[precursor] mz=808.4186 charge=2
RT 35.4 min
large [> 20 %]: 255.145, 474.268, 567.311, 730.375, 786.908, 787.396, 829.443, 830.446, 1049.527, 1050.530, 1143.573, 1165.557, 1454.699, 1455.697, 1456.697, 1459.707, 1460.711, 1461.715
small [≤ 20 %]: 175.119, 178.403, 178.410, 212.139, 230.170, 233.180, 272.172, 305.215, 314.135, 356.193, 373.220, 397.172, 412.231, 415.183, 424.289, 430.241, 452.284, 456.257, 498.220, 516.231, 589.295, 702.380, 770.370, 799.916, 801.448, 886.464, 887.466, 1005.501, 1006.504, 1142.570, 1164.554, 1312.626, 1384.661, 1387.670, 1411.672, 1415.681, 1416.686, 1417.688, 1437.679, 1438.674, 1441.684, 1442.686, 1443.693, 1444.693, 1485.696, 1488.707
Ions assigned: 175.119 = y1 +R, 272.172 = y2 +P, 373.220 = y3 +T, 474.268 = y4 +T, 589.295 = y5 +D, 787.396 = y7 +PT, 886.464 = y8 +V, 1049.527 = y9 +Y, 1164.554 = y10 +D, 452.284 = b1 +[+304.2071]-F, 567.311 = b2 +D, 730.375 = b3 +Y, 829.443 = b4 +V, 1142.570 = b7 +PTD, 255.145 = y2-NH3, 356.193 = y3-NH3, 456.257 = y4-H2O, 770.370 = y7-NH3, 424.289 = a1, 702.380 = a3, 801.448 = a4, 314.135 = int PTD, 415.183 = int PTDT, 516.231 = int PTDTT, 305.215 = intact tag, 830.446 = b4 isotope
Matches:
* [+304.2071]-FDYVPTDTTPR	secure, 99%
PTMs: a TMTpro tag on the N-terminus
Monoisotopic mass: 1614.8214 Da
Bonds covered: 9 of 10
Protein: ATPase MORC2 (MORC2, Q9Y6X9)
Position in protein: 828-838
Observed mass: 1614.823 Da

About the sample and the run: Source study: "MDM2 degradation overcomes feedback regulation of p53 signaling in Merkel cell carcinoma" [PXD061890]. Sample organism: Homo sapiens. The peptides come from proteins digested with trypsin. How were the spectra acquired? On Orbitrap Fusion Lumos, using HCD.